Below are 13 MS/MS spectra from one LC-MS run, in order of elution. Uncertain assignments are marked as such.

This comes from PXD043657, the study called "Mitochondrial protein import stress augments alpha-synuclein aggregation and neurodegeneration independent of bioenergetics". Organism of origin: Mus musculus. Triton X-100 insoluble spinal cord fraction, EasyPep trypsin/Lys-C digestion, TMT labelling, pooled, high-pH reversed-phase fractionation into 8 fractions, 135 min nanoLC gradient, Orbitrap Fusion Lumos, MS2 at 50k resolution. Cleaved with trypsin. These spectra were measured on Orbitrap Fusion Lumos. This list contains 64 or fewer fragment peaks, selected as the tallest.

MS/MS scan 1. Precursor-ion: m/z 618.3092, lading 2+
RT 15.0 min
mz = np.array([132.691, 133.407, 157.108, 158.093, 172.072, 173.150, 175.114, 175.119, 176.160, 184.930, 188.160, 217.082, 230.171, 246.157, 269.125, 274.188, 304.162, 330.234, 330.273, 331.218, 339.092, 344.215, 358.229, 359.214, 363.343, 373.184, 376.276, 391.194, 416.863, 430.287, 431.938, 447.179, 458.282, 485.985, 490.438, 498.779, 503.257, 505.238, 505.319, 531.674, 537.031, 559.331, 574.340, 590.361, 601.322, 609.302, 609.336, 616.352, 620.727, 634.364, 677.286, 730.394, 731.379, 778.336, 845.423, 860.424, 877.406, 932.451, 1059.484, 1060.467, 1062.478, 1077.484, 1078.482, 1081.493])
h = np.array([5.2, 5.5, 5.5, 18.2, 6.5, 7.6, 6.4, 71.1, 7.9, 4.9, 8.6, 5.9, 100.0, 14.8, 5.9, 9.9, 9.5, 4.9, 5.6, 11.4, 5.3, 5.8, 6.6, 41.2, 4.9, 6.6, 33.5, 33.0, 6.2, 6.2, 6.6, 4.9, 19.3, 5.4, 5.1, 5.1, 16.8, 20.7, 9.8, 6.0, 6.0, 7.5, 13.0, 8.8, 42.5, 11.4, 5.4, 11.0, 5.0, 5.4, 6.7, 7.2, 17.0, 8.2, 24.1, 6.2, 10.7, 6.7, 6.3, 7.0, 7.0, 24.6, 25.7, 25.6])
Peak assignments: 157.108: y1-H2O, 158.093: y1-NH3, 175.119: y1, 230.171: intact tag, 304.162: y2, 331.218: a1, 359.214: b1, 373.184: y3-H2O, 391.194: y3, 430.287: a2, 458.282: b2, 505.238: y4, 559.331: b3, 609.302: p-H2O^2+, 616.352: b4, 677.286: y6, 731.379: b5, 778.336: y7, 845.423: b6, 877.406: y8, 932.451: b7
Shortlist:
1. (tmt)-EVTGN(deam)NSER: strong, 90%
2. (tmt)-EVTGNN(deam)SER: very weak, 10%
Same sequence; the site is what is uncertain.
Modified residues: a TMT 6/10/11-plex tag on the N-terminus and deamidation on N5
Formula: C46[13C]4H83N14[15N]O21
Monoisotopic mass: 1234.5992 Da
Explained intensity: 52%
From protein: FERM domain-containing protein 8 (Frmd8, Q3UFK8)
Measured neutral mass: 1234.604 Da

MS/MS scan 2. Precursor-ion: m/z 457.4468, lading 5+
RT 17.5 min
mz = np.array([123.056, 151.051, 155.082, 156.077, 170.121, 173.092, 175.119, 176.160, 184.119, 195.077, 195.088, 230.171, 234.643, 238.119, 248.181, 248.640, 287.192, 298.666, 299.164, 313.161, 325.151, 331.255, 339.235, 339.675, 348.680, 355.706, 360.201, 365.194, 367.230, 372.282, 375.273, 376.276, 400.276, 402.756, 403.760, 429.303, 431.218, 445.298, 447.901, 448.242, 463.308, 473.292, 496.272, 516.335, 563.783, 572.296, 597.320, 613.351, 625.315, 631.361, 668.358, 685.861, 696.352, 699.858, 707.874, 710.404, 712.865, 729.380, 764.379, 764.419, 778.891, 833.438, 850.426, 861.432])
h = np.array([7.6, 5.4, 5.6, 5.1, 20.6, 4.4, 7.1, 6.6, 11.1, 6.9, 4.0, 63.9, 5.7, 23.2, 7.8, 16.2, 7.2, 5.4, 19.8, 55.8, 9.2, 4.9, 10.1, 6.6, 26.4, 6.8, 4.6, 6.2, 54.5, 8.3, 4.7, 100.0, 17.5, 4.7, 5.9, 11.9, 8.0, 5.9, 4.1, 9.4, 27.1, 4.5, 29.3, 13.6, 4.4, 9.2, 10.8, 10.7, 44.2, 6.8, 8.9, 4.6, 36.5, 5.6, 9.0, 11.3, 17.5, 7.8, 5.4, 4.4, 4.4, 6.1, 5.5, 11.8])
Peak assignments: 155.082: internal PG, 184.119: b1^2+, 195.088: internal GH, 230.171: intact tag, 248.640: b2^2+, 313.161: b3^2+, 339.235: a1, 339.675: b4-H2O^2+, 348.680: b4^2+, 355.706: y5-NH3^2+, 367.230: b1, 376.276: y1, 445.298: y2, 447.901: b10^3+, 448.242: internal PGHR, 496.272: b2, 516.335: y3, 563.783: b8-NH3^2+, 572.296: b8^2+, 597.320: a3, 613.351: y4-NH3, 625.315: b3, 668.358: a4, 696.352: b4, 710.404: y5-NH3, 712.865: b11-H2O^2+, 778.891: b12^2+, 850.426: b6
Shortlist:
1. (tmt)-HEEAPGHRPTTNPNAS(-h2o)K(tmt): weak, 50%
2. (tmt)-HEEAPGHRPT(-h2o)TNPNASK(tmt): very weak, 15%
3. (tmt)-HEEAPGHRPTT(-h2o)NPNASK(tmt): very weak, 15%
Same sequence; the site is what is uncertain.
Measured neutral mass: 2282.198 Da

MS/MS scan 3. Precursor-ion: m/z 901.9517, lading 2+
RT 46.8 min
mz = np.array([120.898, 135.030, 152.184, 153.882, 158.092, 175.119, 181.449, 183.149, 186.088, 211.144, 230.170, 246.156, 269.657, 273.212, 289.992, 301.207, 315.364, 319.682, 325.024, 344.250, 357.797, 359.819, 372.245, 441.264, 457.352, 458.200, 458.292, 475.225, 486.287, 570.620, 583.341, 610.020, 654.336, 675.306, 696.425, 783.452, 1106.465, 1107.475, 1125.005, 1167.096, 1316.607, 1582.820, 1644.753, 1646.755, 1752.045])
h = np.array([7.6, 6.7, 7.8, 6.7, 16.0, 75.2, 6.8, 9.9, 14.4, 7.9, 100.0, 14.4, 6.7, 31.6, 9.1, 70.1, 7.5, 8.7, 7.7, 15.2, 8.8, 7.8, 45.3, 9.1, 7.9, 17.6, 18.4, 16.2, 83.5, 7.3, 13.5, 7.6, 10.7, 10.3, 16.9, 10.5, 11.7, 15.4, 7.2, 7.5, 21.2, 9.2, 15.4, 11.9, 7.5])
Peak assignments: 158.092: y1-NH3, 175.119: y1, 183.149: internal PI-CO, 186.088: internal AN, 211.144: internal PI, 230.170: intact tag, 273.212: a1, 301.207: b1, 344.250: a2, 372.245: b2, 458.200: y4-NH3, 458.292: a3, 475.225: y4, 486.287: b3, 583.341: b4, 675.306: y6, 696.425: b5, 783.452: b6, 1106.465: y10, 1107.475: y10 iso1, 1316.607: y12
Shortlist:
1. (tmt)-AANPISSQEAENADR with an M+1 precursor: very strong, 99%
Modified residues: a TMT 6/10/11-plex tag on the N-terminus
Formula: C70[13C]4H121N22[15N]O29
Monoisotopic mass: 1800.8805 Da
Explained intensity: 75%
From protein: Transient receptor potential cation channel subfamily M member 3 (Trpm3, J9SQF3)
Measured neutral mass: 1801.889 Da (M+1 peak)

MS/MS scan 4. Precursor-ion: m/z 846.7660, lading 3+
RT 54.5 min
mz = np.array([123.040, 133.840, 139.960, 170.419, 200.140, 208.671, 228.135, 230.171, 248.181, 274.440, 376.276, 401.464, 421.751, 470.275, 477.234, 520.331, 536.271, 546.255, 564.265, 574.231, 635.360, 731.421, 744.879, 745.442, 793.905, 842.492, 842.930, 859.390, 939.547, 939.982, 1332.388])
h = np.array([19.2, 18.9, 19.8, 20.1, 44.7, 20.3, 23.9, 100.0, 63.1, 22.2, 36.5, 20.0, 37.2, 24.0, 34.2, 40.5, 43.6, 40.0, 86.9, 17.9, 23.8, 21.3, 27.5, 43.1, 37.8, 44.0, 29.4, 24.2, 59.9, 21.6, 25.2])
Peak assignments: 230.171: intact tag, 376.276: y1, 477.234: b2, 520.331: y3, 536.271: a3, 546.255: b3-H2O, 564.265: b3, 635.360: y4, 744.879: y12^2+
Shortlist:
1. (tmt)-SC(cam)SPPPPPPEPTSEGRDSGK(tmt) with an M+1 precursor: strong, 90%
Modified residues: a TMT 6/10/11-plex tag on the N-terminus, carbamidomethylation on C2 and a TMT 6/10/11-plex tag on K20
Formula: C102[13C]8H175N27[15N]2O37S
Monoisotopic mass: 2536.2633 Da
Explained intensity: 40%
From protein: Breast carcinoma-amplified sequence 1 homolog (Bcas1, Q80YN3)
Measured neutral mass: 2537.276 Da (M+1 peak)

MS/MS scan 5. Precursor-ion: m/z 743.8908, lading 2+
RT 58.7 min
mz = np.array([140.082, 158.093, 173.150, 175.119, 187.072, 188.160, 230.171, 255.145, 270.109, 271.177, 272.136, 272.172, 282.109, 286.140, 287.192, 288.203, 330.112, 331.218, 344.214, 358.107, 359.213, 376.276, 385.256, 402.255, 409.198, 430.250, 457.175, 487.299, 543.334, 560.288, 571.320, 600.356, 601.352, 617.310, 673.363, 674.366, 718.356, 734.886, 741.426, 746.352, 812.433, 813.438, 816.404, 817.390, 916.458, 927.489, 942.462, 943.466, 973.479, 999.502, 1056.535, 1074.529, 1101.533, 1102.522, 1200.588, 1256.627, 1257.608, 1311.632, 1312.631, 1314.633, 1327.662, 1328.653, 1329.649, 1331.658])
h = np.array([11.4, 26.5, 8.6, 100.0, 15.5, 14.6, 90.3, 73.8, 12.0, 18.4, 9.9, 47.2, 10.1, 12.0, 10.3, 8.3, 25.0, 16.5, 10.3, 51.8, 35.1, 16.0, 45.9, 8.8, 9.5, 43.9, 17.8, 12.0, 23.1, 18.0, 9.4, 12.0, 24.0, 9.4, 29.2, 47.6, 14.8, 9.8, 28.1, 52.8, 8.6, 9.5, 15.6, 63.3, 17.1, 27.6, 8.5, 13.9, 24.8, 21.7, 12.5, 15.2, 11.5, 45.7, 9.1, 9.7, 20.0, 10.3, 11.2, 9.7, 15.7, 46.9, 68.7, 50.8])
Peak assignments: 158.093: y1-NH3, 175.119: y1, 187.072: internal Q(deam)G, 230.171: intact tag, 255.145: y2-NH3, 272.172: y2, 286.140: internal VGE, 287.192: b1, 344.214: b2, 385.256: y3, 560.288: b4, 571.320: y5, 617.310: b5, 718.356: a6, 734.886: p-H2O^2+, 741.426: y7, 746.352: b6, 817.390: b7, 916.458: b8, 927.489: y9, 973.479: b9, 1056.535: y10, 1074.529: a10, 1102.522: b10, 1200.588: y12
Shortlist:
1. (tmt)-GGSQ(deam)GEAVGELPR: very strong, 99%
Modified residues: a TMT 6/10/11-plex tag on the N-terminus and deamidation on Q4
Formula: C59[13C]4H104N17[15N]O23
Monoisotopic mass: 1485.7626 Da
Explained intensity: 50%
From protein: 2',3'-cyclic-nucleotide 3'-phosphodiesterase (Cnp, P16330)
Measured neutral mass: 1485.767 Da

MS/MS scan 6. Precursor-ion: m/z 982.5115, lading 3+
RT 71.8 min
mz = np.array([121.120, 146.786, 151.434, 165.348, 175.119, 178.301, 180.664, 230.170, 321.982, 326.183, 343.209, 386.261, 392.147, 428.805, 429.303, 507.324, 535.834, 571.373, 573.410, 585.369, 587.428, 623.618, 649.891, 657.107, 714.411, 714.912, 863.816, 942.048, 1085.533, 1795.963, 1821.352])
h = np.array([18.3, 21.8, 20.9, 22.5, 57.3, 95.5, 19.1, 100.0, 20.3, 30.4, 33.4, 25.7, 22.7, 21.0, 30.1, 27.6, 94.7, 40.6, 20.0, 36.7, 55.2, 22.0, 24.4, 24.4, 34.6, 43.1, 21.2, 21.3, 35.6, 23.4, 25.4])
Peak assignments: 175.119: y1, 230.170: intact tag, 326.183: y3-NH3, 343.209: y3, 386.261: b3^2+, 507.324: b5^2+, 535.834: b6^2+, 585.369: b7^2+, 587.428: b1, 649.891: b8^2+, 714.411: b9^2+, 714.912: b9^2+ iso1, 1085.533: y11
Shortlist:
1. (tmt)-K(tmt)PSLEGVEETESNGGQAAQETPAR with an M+2 precursor: moderate, 80%
2. (tmt)-K(tmt)PSLEGVEETESN(deam)GGQAAQETPAR with an M+1 precursor: very weak, 10%
A deamidated peptide is hard to tell from a heavier isotope of the unmodified one.
From protein: Unconventional myosin-IXb (Myo9b, Q9QY06)
Measured neutral mass: 2944.513 Da (M+2 peak)

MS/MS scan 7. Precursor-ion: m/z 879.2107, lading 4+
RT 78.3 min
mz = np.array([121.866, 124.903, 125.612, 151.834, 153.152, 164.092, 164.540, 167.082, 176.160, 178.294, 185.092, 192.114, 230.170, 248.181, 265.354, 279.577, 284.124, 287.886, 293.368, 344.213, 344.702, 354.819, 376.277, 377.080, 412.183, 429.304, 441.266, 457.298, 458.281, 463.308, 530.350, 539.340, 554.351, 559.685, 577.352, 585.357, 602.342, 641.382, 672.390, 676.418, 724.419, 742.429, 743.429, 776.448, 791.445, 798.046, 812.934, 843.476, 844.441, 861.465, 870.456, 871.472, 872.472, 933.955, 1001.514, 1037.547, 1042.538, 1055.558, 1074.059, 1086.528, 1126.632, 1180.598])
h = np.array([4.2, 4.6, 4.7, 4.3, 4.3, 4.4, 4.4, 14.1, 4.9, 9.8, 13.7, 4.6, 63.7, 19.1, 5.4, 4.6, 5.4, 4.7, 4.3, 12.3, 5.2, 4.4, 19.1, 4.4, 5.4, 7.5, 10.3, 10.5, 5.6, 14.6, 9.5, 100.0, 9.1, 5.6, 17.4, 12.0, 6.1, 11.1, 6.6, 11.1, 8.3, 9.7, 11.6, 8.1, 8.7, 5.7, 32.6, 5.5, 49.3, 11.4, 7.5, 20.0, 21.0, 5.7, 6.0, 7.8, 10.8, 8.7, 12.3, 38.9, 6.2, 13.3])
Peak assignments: 230.170: intact tag, 376.277: y1, 441.266: b3, 463.308: y2, 554.351: b4, 577.352: y3, 641.382: b5, 676.418: y4, 724.419: b6-H2O, 742.429: b6, 743.429: b6 iso1, 791.445: y5, 843.476: a7, 871.472: b7, 872.472: b7 iso1, 1037.547: b9-H2O, 1055.558: b9
Shortlist:
1. (tmt)-GPGLSTEPSVPDAQVSTRPSQSAGNADVNSK(tmt) with an M+2 precursor: strong, 85%
Modified residues: a TMT 6/10/11-plex tag on the N-terminus and a TMT 6/10/11-plex tag on K31
Formula: C141[13C]8H245N41[15N]2O54
Monoisotopic mass: 3510.7956 Da
Explained intensity: 33%
From protein: 28S rRNA (cytosine-C(5))-methyltransferase (Nop2, Q922K7)
Measured neutral mass: 3512.814 Da (M+2 peak)

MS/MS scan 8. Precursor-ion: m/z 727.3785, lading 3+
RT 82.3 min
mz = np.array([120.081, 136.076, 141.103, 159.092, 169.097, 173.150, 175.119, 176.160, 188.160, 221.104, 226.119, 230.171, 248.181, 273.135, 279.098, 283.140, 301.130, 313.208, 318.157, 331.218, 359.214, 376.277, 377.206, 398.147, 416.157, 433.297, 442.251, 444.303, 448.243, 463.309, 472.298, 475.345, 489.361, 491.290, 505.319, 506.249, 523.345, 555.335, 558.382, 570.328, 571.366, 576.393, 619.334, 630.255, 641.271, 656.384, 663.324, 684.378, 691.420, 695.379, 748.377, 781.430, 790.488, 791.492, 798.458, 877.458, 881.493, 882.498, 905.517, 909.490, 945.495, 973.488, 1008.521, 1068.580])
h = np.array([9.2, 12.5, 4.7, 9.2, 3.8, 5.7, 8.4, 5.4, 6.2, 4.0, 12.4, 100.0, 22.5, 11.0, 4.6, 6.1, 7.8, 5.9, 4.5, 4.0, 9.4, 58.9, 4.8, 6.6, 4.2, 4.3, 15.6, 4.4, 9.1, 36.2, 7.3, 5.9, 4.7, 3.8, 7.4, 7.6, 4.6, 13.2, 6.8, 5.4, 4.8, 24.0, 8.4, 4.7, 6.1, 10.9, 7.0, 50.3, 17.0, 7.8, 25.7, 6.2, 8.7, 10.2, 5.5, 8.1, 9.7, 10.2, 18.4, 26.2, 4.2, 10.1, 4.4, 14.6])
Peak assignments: 136.076: imm Y, 230.171: intact tag, 376.277: y1, 377.206: b1, 416.157: internal HYD, 442.251: b2-CH4SO, 463.309: y2, 506.249: b2, 555.335: b3-CH4SO, 558.382: y3-H2O, 576.393: y3, 619.334: b3, 641.271: internal PQHYD, 684.378: b4-CH4SO, 691.420: y4, 748.377: b4, 781.430: b5-CH4SO, 790.488: y5, 791.492: y5 iso1, 905.517: y6, 909.490: b6-CH4SO, 945.495: a6, 973.488: b6, 1068.580: y7
Shortlist:
1. (tmt)-M(ox)ELEPQHYDVDISK(tmt) with an M+2 precursor: very strong, 99%
Modified residues: a TMT 6/10/11-plex tag on the N-terminus, oxidation on M1 and a TMT 6/10/11-plex tag on K14
Formula: C90[13C]8H154N20[15N]2O31S
Monoisotopic mass: 2177.1080 Da
Explained intensity: 64%
From protein: Pleckstrin homology domain-containing family A member 6 (Plekha6, Q7TQG1)
Measured neutral mass: 2179.114 Da (M+2 peak)

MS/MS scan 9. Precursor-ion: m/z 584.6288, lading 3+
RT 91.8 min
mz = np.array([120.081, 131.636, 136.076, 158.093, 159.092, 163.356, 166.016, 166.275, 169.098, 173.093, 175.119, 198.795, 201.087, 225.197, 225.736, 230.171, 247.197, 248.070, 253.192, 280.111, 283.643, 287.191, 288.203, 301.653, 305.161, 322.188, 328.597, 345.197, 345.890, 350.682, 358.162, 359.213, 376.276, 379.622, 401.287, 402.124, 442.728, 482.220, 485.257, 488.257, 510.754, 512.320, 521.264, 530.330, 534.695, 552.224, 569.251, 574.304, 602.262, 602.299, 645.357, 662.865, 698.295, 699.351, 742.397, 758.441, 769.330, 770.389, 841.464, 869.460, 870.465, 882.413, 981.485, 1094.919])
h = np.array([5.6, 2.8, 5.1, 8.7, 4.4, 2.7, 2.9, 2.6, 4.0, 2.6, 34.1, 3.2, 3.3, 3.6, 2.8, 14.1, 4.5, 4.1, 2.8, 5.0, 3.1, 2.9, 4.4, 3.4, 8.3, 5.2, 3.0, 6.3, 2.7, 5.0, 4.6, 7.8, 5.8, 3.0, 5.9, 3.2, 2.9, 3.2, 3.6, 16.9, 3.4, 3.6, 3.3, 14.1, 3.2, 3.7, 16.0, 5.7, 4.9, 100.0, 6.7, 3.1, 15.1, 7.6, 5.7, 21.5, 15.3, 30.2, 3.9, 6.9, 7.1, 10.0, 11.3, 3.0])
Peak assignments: 120.081: imm F, 158.093: y1-NH3, 169.098: internal PA, 173.093: internal AE-CO, 175.119: y1, 201.087: internal AE, 230.171: intact tag, 248.070: internal SC(cam), 305.161: y2-NH3, 322.188: y2, 359.213: b1, 482.220: y3, 488.257: b2, 552.224: y4-NH3, 569.251: y4, 574.304: a3, 602.299: b3, 698.295: y5, 699.351: b4, 742.397: a5, 769.330: y6, 770.389: b5, 841.464: a6, 869.460: b6, 870.465: b6 iso1, 882.413: y7, 981.485: y8
Shortlist:
1. (tmt)-EENPAVLAESC(cam)FR with an M+1 precursor: very strong, 99%
Modified residues: a TMT 6/10/11-plex tag on the N-terminus and carbamidomethylation on C11
Formula: C72[13C]4H120N19[15N]O25S
Monoisotopic mass: 1749.8559 Da
Explained intensity: 68%
From protein: Protein EFR3 homolog A (Efr3a, Q8BG67)
Measured neutral mass: 1750.865 Da (M+1 peak)

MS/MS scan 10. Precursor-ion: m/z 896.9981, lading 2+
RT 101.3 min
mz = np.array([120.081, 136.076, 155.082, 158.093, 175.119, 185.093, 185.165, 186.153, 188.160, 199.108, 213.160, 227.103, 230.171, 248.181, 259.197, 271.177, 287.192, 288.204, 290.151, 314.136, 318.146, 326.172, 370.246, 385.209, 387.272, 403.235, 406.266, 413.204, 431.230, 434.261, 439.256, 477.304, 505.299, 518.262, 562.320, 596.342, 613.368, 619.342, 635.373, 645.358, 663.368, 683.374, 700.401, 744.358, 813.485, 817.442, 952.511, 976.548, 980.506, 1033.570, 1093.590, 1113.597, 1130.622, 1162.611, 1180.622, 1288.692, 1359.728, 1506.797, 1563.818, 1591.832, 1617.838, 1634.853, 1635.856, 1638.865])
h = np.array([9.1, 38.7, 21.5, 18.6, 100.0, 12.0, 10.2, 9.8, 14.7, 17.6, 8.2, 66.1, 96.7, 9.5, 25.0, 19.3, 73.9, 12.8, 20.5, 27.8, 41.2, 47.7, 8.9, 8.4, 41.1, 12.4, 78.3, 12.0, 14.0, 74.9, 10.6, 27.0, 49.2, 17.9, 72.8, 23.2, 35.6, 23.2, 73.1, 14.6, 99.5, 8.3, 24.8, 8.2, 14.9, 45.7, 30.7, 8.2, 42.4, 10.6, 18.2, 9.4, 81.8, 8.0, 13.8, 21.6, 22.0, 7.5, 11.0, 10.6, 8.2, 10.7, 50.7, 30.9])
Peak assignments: 120.081: imm F, 136.076: imm Y, 155.082: internal PG, 158.093: y1-NH3, 175.119: y1, 185.093: internal SP, 185.165: internal VL-CO, 199.108: internal TP, 213.160: internal VL, 227.103: internal PE, 230.171: intact tag, 259.197: a1, 271.177: y2-NH3, 287.192: b1, 288.204: y2, 314.136: internal SPE, 318.146: internal PGY, 326.172: internal PEV, 370.246: y3-NH3, 387.272: y3, 406.266: a2, 413.204: internal SPEV, 431.230: internal PGYL, 434.261: b2, 439.256: internal PEVL, 477.304: a3, 505.299: b3, 518.262: internal PGYLS, 562.320: b4, 596.342: y5-NH3, 613.368: y5, 635.373: a5, 645.358: b5-H2O, 663.368: b5, 683.374: y6-NH3, 700.401: y6, 813.485: y7, 817.442: b7, 952.511: a8, 976.548: y8, 980.506: b8, 1033.570: y9, 1093.590: b9, 1113.597: y10-NH3, 1130.622: y10, 1162.611: b10-H2O, 1180.622: b10, 1288.692: y12, 1359.728: y13, 1506.797: y14
Shortlist:
1. (tmt)-GFAGTPGYLSPEVLR: very strong, 99%
Modified residues: a TMT 6/10/11-plex tag on the N-terminus
Formula: C80[13C]4H130N19[15N]O23
Monoisotopic mass: 1791.9722 Da
Explained intensity: 88%
Measured neutral mass: 1791.982 Da

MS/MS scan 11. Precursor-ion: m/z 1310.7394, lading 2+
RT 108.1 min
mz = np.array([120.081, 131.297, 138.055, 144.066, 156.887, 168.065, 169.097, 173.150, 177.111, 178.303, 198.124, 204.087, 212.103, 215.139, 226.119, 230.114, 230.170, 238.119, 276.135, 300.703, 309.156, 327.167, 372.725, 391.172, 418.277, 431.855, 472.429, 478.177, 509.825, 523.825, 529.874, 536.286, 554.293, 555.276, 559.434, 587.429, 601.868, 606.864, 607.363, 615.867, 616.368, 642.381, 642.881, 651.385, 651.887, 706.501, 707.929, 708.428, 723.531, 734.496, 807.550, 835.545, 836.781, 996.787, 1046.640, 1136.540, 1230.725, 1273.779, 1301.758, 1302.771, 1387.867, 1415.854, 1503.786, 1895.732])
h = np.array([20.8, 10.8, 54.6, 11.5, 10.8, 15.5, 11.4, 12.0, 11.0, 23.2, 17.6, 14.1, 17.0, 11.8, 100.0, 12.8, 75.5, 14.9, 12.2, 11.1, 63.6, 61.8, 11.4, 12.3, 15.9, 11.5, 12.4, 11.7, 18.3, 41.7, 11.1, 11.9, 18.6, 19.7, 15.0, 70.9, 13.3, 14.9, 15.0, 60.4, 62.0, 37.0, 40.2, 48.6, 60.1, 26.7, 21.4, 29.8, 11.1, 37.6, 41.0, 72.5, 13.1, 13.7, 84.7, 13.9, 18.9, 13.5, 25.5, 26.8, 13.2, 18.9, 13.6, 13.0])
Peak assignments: 120.081: imm F, 230.170: intact tag, 309.156: internal PNP, 327.167: internal PQT, 554.293: internal PQTLN, 559.434: a1, 587.429: b1, 706.501: a2, 734.496: b2, 807.550: a3, 835.545: b3, 1046.640: b5, 1230.725: b7, 1301.758: b8, 1302.771: b8 iso1
Shortlist:
1. (tmt)-K(tmt)FTPNPSAIFQTSAPQTLNV with an M+1 precursor: moderate, 70%
Measured neutral mass: 2619.464 Da (M+1 peak)

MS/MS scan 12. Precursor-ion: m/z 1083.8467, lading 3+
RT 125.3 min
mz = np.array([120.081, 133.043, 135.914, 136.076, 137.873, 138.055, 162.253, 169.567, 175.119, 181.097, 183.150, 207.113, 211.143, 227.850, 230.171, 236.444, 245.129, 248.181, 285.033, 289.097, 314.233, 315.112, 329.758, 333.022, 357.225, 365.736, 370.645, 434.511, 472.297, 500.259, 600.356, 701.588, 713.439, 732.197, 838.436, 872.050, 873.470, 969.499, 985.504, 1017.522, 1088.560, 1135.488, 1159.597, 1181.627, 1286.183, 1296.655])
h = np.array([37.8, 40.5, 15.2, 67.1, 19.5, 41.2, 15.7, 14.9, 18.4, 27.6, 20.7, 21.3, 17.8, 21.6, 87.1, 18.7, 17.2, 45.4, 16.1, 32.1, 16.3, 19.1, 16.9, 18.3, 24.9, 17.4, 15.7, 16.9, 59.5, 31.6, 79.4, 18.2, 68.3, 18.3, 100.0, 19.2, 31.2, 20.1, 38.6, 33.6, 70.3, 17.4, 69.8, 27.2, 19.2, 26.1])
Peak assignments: 120.081: imm F, 133.043: imm C(cam), 136.076: imm Y, 175.119: y1, 230.171: intact tag, 245.129: internal FP, 289.097: internal C(cam)Q, 315.112: internal PGC(cam), 472.297: b2, 600.356: b3, 713.439: b4, 838.436: y7, 873.470: b5, 985.504: y8, 1017.522: b7, 1088.560: b8, 1159.597: b9, 1181.627: y10-CH4SO, 1296.655: y11-CH4SO
Shortlist:
1. (tmt)-IEQLC(cam)SGAAYC(cam)QFMDM(ox)LFPGC(cam)VHLR with an M+1 precursor: weak, 45%
2. (tmt)-IEQLC(cam)SGAAYC(cam)QFM(ox)DMLFPGC(cam)VHLR with an M+1 precursor: weak, 40%
Same sequence; the site is what is uncertain.
From protein: Microtubule-associated protein RP/EB family member 3 (Mapre3, Q6PER3)
Measured neutral mass: 3248.518 Da (M+1 peak)

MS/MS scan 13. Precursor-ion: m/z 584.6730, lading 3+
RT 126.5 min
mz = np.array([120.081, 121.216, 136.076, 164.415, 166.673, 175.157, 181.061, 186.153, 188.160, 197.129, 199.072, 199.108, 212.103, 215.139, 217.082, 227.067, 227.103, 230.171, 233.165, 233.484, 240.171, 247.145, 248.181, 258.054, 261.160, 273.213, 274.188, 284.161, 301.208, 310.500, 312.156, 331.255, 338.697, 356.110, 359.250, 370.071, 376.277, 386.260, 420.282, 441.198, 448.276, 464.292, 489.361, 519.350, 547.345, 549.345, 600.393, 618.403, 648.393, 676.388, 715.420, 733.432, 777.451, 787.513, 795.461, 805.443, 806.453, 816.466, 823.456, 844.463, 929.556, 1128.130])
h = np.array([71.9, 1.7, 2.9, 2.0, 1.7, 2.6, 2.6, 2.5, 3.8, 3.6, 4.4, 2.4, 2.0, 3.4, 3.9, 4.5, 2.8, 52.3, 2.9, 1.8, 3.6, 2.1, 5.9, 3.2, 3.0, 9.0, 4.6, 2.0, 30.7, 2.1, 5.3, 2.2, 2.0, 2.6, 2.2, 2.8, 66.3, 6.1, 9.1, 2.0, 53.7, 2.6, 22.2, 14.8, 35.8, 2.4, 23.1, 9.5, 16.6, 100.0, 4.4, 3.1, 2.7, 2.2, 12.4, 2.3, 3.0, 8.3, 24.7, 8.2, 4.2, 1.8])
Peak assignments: nothing assigned
Shortlist: none found
Measured neutral mass: 1750.997 Da